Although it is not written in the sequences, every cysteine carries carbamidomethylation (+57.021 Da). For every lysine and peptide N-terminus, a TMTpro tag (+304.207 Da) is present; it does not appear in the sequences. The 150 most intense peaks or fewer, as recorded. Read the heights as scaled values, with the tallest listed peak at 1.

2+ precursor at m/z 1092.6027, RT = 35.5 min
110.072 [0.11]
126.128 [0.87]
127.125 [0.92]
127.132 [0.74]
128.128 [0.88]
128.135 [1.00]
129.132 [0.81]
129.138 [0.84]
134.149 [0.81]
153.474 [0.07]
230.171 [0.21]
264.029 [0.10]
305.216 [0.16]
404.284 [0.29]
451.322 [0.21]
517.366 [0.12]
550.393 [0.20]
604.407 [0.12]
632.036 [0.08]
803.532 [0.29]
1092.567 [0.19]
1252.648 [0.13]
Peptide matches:
#1 VLSSTSEEDEPGVVK	0.99
Precursor error: +4.1 ppm | Intensity explained: 92% | Protein match: Nuclear receptor coactivator 7 (Ncoa7, Q6DFV7) | Species: Mus musculus
Fragment ions: [(451.322, "y1+"), (550.393, "y2+"), (803.532, "y5+"), (404.284, "b1+"), (517.366, "b2+"), (604.407, "b3+"), (1252.648, "b9+"), (305.216, "intact tag"), (126.128, "tag reporter"), (127.125, "tag reporter"), (127.132, "tag reporter"), (128.128, "tag reporter"), (128.135, "tag reporter"), (129.132, "tag reporter"), (129.138, "tag reporter"), (134.149, "tag reporter")]

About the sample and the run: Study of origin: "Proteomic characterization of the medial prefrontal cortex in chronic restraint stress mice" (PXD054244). The sample originates from Mus musculus. Experimental condition: material: medial prefrontal cortex. enzyme=trypsin. The experiment used Orbitrap Fusion Lumos as its mass spectrometer.